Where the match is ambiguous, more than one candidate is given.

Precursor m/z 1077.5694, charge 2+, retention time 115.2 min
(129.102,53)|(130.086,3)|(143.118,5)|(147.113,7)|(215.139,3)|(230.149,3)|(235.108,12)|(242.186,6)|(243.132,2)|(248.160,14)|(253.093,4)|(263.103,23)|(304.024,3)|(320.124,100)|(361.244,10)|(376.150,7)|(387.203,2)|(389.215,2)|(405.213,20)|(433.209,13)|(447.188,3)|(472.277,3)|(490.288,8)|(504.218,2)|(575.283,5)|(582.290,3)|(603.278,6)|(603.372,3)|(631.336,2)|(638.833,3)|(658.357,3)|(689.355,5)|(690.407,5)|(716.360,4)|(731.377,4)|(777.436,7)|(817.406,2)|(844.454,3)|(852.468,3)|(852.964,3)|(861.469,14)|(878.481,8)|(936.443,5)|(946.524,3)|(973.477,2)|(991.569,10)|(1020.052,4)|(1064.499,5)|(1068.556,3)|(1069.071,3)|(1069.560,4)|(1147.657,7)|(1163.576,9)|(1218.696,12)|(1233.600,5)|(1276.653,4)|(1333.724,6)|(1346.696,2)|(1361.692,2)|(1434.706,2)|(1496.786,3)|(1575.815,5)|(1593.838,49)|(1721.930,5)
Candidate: DFGIKPYDAGVLTSSLELTK 99%
Elemental formula: C98H156N22O32; Intensity explained: 89%; Cleavages seen: 19 of 19; From protein: Aspartyl/glutamyl-tRNA(Asn/Gln) amidotransferase subunit B (HCBAA847_1920, A0AAI8MP35); Protein positions: 170-189; Species: Helicobacter cinaedi; Observed mass: 2153.124 Da; Order not shown by the fragments: none
Identified fragments: y1-18 = 129.102, y1-17 = 130.086, y1 = 147.113, LT internal = 215.139, y2-18 = 230.149, a2 = 235.108, IK internal = 242.186, LE internal = 243.132, y2 = 248.160, b2 = 263.103, b3 = 320.124, y3 = 361.244, PYD internal = 376.150, a4 = 405.213, b4 = 433.209, PYDA internal = 447.188, y4-18 = 472.277, y4 = 490.288, b11^2 = 582.290, PYDAGV internal = 603.278, y5 = 603.372, b12^2 = 638.833, b6 = 658.357, b13^2 = 689.355, y6 = 690.407, y7 = 777.436, y16-18^2 = 852.468, y16-17^2 = 852.964, y16^2 = 861.469, y8 = 878.481, b8 = 936.443, y18^2 = 946.524, y9 = 991.569, y19^2 = 1020.052, b10 = 1064.499, prec-18^2 = 1068.556, y11 = 1147.657, b11 = 1163.576, y12 = 1218.696, b12 = 1276.653, y13 = 1333.724, y14 = 1496.786, y15-18 = 1575.815, y15 = 1593.838, y16 = 1721.930

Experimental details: Species: Helicobacter cinaedi CCUG 18818 = ATCC BAA-847. Experimental condition: strain: ATCC BAA-847. The digest was prepared with trypsin. The mass spectrometer was Q Exactive HF.